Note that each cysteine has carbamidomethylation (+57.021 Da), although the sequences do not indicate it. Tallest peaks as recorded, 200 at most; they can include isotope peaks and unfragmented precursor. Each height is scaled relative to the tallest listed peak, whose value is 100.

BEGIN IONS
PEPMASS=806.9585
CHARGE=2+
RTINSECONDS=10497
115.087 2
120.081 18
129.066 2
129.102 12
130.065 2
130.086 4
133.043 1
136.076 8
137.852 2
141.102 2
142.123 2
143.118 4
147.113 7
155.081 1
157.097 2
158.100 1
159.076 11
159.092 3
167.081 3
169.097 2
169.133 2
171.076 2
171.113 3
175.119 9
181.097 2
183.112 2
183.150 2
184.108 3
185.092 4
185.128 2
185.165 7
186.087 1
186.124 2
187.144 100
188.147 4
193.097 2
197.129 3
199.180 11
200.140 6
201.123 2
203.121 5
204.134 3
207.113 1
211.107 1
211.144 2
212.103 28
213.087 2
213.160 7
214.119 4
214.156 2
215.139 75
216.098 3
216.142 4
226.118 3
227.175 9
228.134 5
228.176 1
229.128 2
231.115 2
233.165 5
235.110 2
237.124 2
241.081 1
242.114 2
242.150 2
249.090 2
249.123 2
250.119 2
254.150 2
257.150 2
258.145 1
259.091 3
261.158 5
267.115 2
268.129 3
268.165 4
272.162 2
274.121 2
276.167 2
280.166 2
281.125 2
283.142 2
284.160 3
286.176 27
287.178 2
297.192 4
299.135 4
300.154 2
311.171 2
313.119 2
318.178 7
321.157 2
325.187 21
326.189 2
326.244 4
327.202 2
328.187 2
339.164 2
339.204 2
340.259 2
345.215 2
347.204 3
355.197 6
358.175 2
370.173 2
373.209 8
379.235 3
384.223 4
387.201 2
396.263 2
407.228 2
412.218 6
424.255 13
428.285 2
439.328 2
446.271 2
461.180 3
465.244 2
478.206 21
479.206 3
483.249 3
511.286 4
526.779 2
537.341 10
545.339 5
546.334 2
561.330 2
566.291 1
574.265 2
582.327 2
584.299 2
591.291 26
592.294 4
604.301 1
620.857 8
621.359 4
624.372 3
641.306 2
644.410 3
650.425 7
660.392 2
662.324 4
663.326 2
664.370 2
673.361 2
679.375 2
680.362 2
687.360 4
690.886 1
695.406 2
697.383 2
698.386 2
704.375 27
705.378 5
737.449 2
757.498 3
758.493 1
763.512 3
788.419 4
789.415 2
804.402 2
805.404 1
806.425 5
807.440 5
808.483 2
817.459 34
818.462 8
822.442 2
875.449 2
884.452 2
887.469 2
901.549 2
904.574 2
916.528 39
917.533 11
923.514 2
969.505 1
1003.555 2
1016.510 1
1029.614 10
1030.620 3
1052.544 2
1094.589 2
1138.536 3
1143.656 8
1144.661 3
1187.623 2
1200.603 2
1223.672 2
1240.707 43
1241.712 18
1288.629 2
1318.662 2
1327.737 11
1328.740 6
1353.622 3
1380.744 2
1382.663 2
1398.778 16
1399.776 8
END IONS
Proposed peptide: TLASPNIVIILCGNK
Match confidence: 99%
Mods: only the fixed ones
Calculated monoisotopic mass: 1611.9018 Da
Bonds covered: 13 of 14
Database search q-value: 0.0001
Protein: Uncharacterized protein (A0A674GI86)
Protein's organism: Taeniopygia guttata
Neutral mass: 1611.902 Da
Explained peaks: 147.113 y1, 261.158 y2, 318.178 y3, 478.206 y4, 591.291 y5, 704.375 y6, 817.459 y7, 916.528 y8, 1029.614 y9, 1143.656 y10, 1240.707 y11, 620.857 y11^2, 1327.737 y12, 664.370 y12^2, 1398.778 y13, 215.139 b2, 286.176 b3, 373.209 b4, 584.299 b6, 697.383 b7, 129.102 y1-18, 130.086 y1-17, 461.180 y4-17, 574.265 y5-17, 1223.672 y11-17, 690.886 y13-18^2, 197.129 b2-18, 268.165 b3-18, 355.197 b4-18, 566.291 b6-18, 679.375 b7-18, 680.362 b7-17, 187.144 a2, 345.215 a4, 157.097 internal SP-28, 159.076 internal AS, 167.081 internal SP-18, 184.108 internal PN-28, 185.092 internal SP, 185.128 internal LA, 185.165 internal IV-28, 199.180 internal II-28, 200.140 internal NI-28, 212.103 internal PN, 213.160 internal IV, 227.175 internal II, 228.134 internal NI, 254.150 internal LAS-18, 272.162 internal LAS, 274.121 internal LC, 281.125 internal SPN-18, 299.135 internal SPN, 325.187 internal PNI, 326.244 internal IVI, 327.202 internal NIV, 340.259 internal IIL, 370.173 internal ASPN, 412.218 internal SPNI, 424.255 internal PNIV, 439.328 internal IVII, 537.341 internal PNIVI, 650.425 internal PNIVII, 133.043 C(cam) immonium, 188.147 a2 isotope, 216.142 b2 isotope, 228.176 internal II isotope, 287.178 b3 isotope, 326.189 internal PNI isotope, 479.206 y4 isotope, 592.294 y5 isotope, 621.359 y11^2 isotope, 705.378 y6 isotope, 818.462 y7 isotope, 917.533 y8 isotope, 1030.620 y9 isotope, 1144.661 y10 isotope, 1241.712 y11 isotope, 1328.740 y12 isotope, 1399.776 y13 isotope

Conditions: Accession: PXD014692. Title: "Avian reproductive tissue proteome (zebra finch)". The sample was obtained from Taeniopygia guttata. Sample conditions: run type: fraction series; extract: RIPA buffer protein extract, SDS-PAGE in-gel tryptic digest. The proteins were cleaved with trypsin. The fragmentation method was HCD, and the measurements were made on Q Exactive.